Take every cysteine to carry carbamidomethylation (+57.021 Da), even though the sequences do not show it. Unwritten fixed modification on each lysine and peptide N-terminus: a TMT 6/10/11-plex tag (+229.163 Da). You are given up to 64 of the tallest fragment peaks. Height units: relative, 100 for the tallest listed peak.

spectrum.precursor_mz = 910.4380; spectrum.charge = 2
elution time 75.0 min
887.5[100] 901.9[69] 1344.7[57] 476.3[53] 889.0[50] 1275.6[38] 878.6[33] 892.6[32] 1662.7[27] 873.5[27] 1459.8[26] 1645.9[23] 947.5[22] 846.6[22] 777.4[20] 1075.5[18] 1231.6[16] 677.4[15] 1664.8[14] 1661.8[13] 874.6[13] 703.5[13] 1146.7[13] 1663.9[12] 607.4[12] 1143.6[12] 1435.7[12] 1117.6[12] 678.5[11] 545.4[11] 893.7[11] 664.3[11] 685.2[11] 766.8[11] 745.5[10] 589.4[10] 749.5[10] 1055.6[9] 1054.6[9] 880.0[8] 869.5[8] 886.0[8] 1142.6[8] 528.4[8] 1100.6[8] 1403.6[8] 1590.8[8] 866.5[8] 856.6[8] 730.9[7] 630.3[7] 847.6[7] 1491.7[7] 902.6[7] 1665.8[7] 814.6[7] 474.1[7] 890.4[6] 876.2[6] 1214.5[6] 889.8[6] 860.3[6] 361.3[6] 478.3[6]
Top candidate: MDLNS[Formyl]EQAEQLER (prob. 0.90)
PTMs: formylation on S5
Calculated monoisotopic mass: 1818.8621 Da
Mass error: -0.3 ppm
Matched intensity: 46%
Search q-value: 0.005
Protein match: Protein FAM98B (FAM98B, Q52LJ0)
Protein's organism: Homo sapiens
Precursor neutral mass: 1818.861 Da
Order not fixed by the main ion series: S5-E6, L11-E12
Labelled peaks:
b1	361.3
b2	476.3
y4-NH3	528.4
y4	545.4
b3	589.4
y10-H2O++	607.4
b4	703.5
y6	745.5
y7-NH3	856.6
y7	873.5
y7 M+1	874.6
parent-H2O++	901.9
b6	947.5
b7	1075.5
y9-NH3	1100.6
y9	1117.6
b8	1146.7
y10-NH3	1214.5
y10	1231.6
b9	1275.6
y11	1344.7
b10	1403.6
y12	1459.8
b12	1645.9

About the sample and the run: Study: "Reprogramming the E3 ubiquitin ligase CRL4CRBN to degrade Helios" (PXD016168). Sample organism: Homo sapiens. Sample details: run type: fraction series; strain: Jurkat; material: cells; health: T-cell acute lymphoblastic leukemia cell line; time: 4 hours; tmt channels: vehicle (DMSO) x3, ALV1 1 µM, ALV2 1 µM; fraction: 14. Peptides were generated by digestion with trypsin. MS instrument: Orbitrap Fusion Lumos | fragmentation: CID. The fragment scans are low resolution (about ±0.5 m/z).